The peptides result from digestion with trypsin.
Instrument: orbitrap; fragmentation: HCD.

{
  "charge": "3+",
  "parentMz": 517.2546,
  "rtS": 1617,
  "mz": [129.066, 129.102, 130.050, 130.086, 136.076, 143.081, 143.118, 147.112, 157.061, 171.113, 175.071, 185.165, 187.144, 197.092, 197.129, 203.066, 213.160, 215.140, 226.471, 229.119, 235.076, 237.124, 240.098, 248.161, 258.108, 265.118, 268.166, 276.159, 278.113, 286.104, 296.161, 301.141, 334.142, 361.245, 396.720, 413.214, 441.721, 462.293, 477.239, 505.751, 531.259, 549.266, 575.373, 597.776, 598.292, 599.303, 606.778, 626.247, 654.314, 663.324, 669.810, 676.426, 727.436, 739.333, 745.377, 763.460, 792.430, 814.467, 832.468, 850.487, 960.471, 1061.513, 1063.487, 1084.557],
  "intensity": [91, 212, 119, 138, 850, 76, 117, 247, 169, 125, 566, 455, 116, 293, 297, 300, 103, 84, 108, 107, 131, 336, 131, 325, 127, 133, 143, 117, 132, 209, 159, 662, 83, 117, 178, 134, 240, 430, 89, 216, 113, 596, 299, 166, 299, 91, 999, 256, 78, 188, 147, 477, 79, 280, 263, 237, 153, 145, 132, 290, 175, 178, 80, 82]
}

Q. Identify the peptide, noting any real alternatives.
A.
#1 [-17.0265]-QLLDSGAHFGHQTR - 99%

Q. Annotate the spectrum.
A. y11++ at 606.778, y10++ at 549.266, a2 at 197.129, y6 at 745.377, y7++ at 441.721, y9++ at 505.751, y12++ at 663.324, y11-H2O++ at 597.776, y8++ at 477.239, y12-H2O++ at 654.314

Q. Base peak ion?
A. m/z 606.778 represents y11++, namely the last 11 residues (DSGAHFGHQTR), charge 2+.